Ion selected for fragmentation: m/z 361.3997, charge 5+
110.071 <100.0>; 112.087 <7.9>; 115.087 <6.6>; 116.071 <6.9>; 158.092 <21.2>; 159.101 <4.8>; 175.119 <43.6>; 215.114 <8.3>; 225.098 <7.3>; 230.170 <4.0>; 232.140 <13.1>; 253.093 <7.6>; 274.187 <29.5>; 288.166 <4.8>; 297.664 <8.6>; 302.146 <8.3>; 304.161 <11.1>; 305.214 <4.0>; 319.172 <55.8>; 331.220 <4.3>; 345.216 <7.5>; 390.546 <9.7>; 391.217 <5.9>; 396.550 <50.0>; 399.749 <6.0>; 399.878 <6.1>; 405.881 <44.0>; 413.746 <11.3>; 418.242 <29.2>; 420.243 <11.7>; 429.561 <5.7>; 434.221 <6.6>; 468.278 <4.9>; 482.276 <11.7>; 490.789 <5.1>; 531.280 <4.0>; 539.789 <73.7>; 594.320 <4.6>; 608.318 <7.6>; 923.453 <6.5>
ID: (tmtpro)-RVEHHDHAVVSGR (prob. 99%)
Modified residues: a TMTpro tag on the N-terminus
Monoisotopic mass: 1801.9621 Da
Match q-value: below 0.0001
Stretches of unproven order: R1-E3
Marked peaks:
110.071 <100.0> = imm. H; 112.087 <7.9> = imm. R-NH3; 115.087 <6.6> = unassigned; 116.071 <6.9> = unassigned; 158.092 <21.2> = y1-NH3; 159.101 <4.8> = unassigned; 175.119 <43.6> = y1; 215.114 <8.3> = y2-NH3; 225.098 <7.3> = HD-CO internal; 230.170 <4.0> = unassigned; 232.140 <13.1> = y2; 253.093 <7.6> = HD internal; 274.187 <29.5> = unassigned; 288.166 <4.8> = unassigned; 297.664 <8.6> = unassigned; 302.146 <8.3> = y3-NH3; 304.161 <11.1> = unassigned; 305.214 <4.0> = cleaved tag; 319.172 <55.8> = y3; 331.220 <4.3> = unassigned; 345.216 <7.5> = b3++; 390.546 <9.7> = unassigned; 391.217 <5.9> = unassigned; 396.550 <50.0> = unassigned; 399.749 <6.0> = unassigned; 399.878 <6.1> = unassigned; 405.881 <44.0> = b7+++; 413.746 <11.3> = b4++; 418.242 <29.2> = y4; 420.243 <11.7> = unassigned; 429.561 <5.7> = b8+++; 434.221 <6.6> = unassigned; 468.278 <4.9> = unassigned; 482.276 <11.7> = b5++; 490.789 <5.1> = unassigned; 531.280 <4.0> = b6-NH3++; 539.789 <73.7> = b6++; 594.320 <4.6> = unassigned; 608.318 <7.6> = b7++; 923.453 <6.5> = unassigned

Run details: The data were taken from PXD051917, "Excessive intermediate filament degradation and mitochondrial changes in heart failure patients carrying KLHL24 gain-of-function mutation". The sample was prepared from Homo sapiens. Protein cleavage by trypsin. The peptide ions were fragmented by HCD; the mass spectrometer was Orbitrap Exploris 480.